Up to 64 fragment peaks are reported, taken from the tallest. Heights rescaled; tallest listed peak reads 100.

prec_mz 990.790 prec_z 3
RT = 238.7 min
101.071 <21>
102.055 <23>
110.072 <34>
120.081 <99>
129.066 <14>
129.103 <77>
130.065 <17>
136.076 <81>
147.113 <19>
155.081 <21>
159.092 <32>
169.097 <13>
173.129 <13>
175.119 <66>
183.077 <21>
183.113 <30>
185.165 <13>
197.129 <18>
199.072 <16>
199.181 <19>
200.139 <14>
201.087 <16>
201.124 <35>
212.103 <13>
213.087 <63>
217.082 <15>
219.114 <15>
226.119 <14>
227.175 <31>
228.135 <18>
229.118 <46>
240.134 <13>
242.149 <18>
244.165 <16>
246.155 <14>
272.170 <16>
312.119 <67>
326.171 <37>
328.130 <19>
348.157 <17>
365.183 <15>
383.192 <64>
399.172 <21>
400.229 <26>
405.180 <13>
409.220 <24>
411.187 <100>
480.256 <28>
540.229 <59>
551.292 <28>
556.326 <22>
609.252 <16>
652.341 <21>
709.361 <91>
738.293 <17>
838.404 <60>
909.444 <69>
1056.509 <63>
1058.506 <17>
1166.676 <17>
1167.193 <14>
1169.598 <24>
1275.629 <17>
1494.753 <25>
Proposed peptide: Q[Deamidated]AEVESEAGWGMVTPDLLFAEGTAAYAR 0.85; alternatively QAEVESEAGWGMVTPDLLFAEGTAAYAR picked at isotope +1 0.05
Deamidation and a 13C precursor both add about 1 Da.
Elemental formula: C131H196N32O45S
Monoisotopic mass: 2969.3753 Da
Matched intensity: 70%
Bonds covered: 13 of 27
Protein: Prolyl 3-hydroxylase 1 (P3H1, Q32P28)
Protein's organism: Homo sapiens
Measured neutral mass: 2969.348 Da
Matched peaks (best match):
101.071,int AG-CO
102.055,a1
120.081,immonium F
129.066,int AG
136.076,immonium Y
159.092,immonium W
173.129,int VT-CO
175.119,y1
183.077,b2-H2O
183.113,int VT-H2O
199.072,int ES-H2O
199.181,int LL-CO
201.087,b2
201.124,int VT
213.087,int PD
217.082,int ES
219.114,int FA
227.175,int LL
229.118,int EV
246.155,y2
312.119,b3-H2O
326.171,int PDL
348.157,int FAE
405.180,int FAEG
409.220,y3
411.187,b4-H2O
480.256,y4
540.229,b5-H2O
551.292,y5
652.341,y6
709.361,y7
838.404,y8
909.444,y9
1056.509,y10
1169.598,y11
1494.753,y14

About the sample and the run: The analysed material came from Homo sapiens. The sample: material: primary fibroblasts; treatment: untreated control; extract: cytoplasmic fraction; method: LC-MS/MS data-dependent, Q Exactive, label-free. Fragmented by HCD.